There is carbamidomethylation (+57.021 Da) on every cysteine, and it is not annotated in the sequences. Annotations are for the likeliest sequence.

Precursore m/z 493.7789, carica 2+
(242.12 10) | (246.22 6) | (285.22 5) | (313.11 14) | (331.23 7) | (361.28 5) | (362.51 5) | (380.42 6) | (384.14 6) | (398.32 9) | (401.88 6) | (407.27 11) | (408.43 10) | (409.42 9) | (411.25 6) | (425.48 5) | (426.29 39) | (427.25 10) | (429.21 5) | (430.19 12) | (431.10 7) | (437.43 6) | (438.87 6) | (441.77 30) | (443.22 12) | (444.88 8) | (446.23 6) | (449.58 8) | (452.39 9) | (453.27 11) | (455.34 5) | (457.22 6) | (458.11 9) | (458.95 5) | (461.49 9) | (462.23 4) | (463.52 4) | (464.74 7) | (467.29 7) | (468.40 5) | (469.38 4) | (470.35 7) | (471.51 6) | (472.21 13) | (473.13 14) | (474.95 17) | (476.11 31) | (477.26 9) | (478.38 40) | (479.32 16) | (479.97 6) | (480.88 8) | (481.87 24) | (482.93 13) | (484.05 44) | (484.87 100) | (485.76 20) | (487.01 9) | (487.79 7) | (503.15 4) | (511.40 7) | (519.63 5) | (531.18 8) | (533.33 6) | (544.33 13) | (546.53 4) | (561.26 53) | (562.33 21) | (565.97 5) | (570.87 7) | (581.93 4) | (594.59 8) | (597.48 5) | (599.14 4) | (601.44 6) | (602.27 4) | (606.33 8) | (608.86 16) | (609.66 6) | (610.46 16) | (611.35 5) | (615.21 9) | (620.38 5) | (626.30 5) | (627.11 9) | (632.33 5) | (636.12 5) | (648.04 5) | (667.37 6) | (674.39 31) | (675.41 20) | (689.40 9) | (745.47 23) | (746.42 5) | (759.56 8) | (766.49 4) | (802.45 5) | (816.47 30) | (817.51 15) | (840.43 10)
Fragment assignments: 246.22 y2 | 361.28 y3 | 561.26 y5 | 674.39 y6 | 745.47 y7 | 816.47 y8 | 242.12 b3 | 313.11 b4 | 426.29 b5 | 626.30 b7 | 840.43 b9 | 472.21 y4-H2O | 285.22 a4 | 398.32 a5 | 484.87 precursor-H2O^2+ | 427.25 b5 isotope | 562.33 y5 isotope | 746.42 y7 isotope | 817.51 y8 isotope
Likeliest peptide: GLAAIAEDVK (0.99)
Modified residues: none; Cleavages seen: 7 of 9; Protein's organism: Ceratopteris richardii; Measured neutral mass: 985.543 Da

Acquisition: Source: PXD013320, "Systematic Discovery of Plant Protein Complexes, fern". This one is from Ceratopteris richardii. Sample details: run type: fraction series; material: frond extract; extract: native extract, size exclusion chromatography. Enzyme: trypsin. Tandem mass spectra were obtained on Orbitrap Fusion. Fragments were measured at unit resolution, so match them within 0.5 m/z.